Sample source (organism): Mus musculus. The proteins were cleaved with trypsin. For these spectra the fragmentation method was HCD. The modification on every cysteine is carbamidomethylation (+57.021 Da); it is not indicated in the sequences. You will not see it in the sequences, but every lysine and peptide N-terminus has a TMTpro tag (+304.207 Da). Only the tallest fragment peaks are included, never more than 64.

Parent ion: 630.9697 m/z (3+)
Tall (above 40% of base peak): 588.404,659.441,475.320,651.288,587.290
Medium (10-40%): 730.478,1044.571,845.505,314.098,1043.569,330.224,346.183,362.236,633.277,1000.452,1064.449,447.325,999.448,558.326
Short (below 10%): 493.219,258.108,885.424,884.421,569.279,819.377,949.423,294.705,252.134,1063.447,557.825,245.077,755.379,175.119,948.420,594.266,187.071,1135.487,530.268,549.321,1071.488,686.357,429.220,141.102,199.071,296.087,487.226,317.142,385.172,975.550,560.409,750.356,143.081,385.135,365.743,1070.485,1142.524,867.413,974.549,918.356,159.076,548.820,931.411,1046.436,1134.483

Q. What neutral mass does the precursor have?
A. Result 1889.887 Da; calc: (m/z − 1.00728) × 3.

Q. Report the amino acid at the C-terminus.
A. R, that is, arginine.

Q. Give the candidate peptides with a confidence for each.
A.
1. GILAADES[Phospho]VGTM[Oxidation]GNR - 99%

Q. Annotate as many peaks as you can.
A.
m/z 143.081: int AA
m/z 159.076: int GT
m/z 175.119: y1
m/z 187.071: int AD
m/z 245.077: int DE
m/z 258.108: int AAD
m/z 317.142: y6-H2O++
m/z 346.183: y3
m/z 362.236: b1
m/z 429.220: y4-CH4SO
m/z 447.325: a2
m/z 475.320: b2
m/z 493.219: y4
m/z 530.268: y5-CH4SO
m/z 560.409: a3
m/z 587.290: y6-CH4SO
m/z 588.404: b3
m/z 594.266: y5
m/z 633.277: y6-H2O
m/z 651.288: y6
m/z 659.441: b4
m/z 686.357: y7-CH4SO
m/z 730.478: b5
m/z 750.356: y7
m/z 819.377: y8-H3PO4
m/z 845.505: b6
m/z 948.420: y9-H3PO4
m/z 949.423: y9-H3PO4 iso1
m/z 974.549: b7
m/z 1043.569: b8-H3PO4
m/z 1063.447: y10-H3PO4
m/z 1134.483: y11-H3PO4

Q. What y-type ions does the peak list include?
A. y1, y3, y4, y5, y6 and y7.

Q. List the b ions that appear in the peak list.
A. b1, b2, b3, b4, b5, b6 and b7.

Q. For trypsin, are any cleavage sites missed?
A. No, none.

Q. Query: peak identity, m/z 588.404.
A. mz=588.404; ion=b3; description=the first 3 residues (GIL), charge 1+